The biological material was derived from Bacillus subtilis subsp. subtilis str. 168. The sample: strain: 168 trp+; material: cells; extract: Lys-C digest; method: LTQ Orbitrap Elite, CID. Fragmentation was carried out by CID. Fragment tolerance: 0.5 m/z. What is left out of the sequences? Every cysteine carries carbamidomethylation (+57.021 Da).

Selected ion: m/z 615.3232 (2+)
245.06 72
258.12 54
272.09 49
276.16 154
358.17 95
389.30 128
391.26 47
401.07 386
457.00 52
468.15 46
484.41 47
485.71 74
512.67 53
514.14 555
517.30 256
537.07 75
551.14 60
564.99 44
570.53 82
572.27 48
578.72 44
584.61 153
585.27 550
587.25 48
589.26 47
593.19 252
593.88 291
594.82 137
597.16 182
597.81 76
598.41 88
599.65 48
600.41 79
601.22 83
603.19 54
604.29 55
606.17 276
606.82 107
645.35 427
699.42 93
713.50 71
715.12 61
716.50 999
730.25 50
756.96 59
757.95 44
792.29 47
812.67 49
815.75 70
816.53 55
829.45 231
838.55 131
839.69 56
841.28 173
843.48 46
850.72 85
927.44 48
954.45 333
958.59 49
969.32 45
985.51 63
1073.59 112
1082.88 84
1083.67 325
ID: (+43.01)-LDEIAQQIEK - highly likely
Mods: carbamylation on the N-terminus; Molecular formula: C52H88N14O20; Error: +1.6 ppm; Share of listed intensity explained: 60%; Bond coverage: 9 of 9; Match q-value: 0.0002; Neutral mass: 1228.632 Da
Fragment matches: 258.12 y2-H2O | 272.09 b2 | 276.16 y2 | 389.30 y3 | 401.07 b3 | 514.14 b4 | 517.30 y4 | 585.27 b5 | 606.17 precursor-H2O^2 | 645.35 y5 | 699.42 y6-NH3 | 713.50 b6 | 716.50 y6 | 829.45 y7 | 841.28 b7 | 954.45 b8 | 958.59 y8 | 1073.59 y9 | 1083.67 b9